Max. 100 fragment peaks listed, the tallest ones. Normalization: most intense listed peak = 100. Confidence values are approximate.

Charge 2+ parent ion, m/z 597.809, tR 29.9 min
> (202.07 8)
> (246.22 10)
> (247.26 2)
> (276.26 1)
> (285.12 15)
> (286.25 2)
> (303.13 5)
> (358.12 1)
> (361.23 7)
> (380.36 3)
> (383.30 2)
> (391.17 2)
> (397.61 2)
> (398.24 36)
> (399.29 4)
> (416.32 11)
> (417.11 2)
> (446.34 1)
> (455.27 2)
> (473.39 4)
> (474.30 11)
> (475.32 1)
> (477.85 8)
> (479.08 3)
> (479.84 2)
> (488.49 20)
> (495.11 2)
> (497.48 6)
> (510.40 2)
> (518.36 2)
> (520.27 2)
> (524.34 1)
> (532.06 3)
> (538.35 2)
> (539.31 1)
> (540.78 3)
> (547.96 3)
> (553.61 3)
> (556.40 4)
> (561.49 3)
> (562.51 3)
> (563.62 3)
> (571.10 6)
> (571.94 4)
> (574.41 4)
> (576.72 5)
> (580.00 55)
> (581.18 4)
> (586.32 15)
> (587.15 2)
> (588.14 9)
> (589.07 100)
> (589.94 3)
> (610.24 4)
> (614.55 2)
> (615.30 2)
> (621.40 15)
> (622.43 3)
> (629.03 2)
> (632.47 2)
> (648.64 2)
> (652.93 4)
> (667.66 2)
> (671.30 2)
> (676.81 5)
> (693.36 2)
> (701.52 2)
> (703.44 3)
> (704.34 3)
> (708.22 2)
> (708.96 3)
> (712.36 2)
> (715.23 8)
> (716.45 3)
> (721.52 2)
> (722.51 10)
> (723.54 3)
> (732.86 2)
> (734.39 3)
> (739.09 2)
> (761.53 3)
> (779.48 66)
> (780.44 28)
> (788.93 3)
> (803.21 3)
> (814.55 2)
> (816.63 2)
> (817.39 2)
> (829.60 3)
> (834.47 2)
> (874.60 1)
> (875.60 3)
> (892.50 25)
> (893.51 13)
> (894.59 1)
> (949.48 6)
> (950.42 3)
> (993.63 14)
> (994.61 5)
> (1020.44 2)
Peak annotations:
246.22: y2 +AR
361.23: y3 +D
474.30: y4 +L
621.40: y5 +F
722.51: y6 +T
779.48: y7 +G
892.50: y8 +I
993.63: y9 +T
202.07: b2 +NS
303.13: b3 +T
416.32: b4 +I
473.39: b5 +G
574.41: b6 +T
721.52: b7 +F
834.47: b8 +L
949.48: b9 +D
761.53: y7-H2O
875.60: y8-NH3
488.49: y9-H2O++
285.12: b3-H2O
398.24: b4-H2O
455.27: b5-H2O
556.40: b6-H2O
703.44: b7-H2O
589.07: p-H2O++
475.32: y4 isotope
622.43: y5 isotope
723.54: y6 isotope
780.44: y7 isotope
893.51: y8 isotope
950.42: b9 isotope
994.61: y9 isotope
Call: NSTIGTFLDAR
Probability correct: 99%
Modifications: none
Molecular formula: C51H83N15O18
Theoretical neutral mass: 1193.6041 Da
Explained intensity: 63%
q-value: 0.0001
Neutral mass: 1193.603 Da
Stretches of unproven order: N1-S2, A10-R11

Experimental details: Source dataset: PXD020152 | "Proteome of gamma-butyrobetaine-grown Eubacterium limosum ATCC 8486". Sampled organism(s): Eubacterium limosum. Conditions of this sample: strain: ATCC 8486; genome: CP019962.1; material: cells; treatment: gamma-butyrobetaine as growth substrate; dose: 50 mM; medium: defined anaerobic low salt medium. Digest: trypsin. Measurements were performed with Orbitrap Fusion as the instrument. MS2 resolution: low (0.5 m/z tolerance).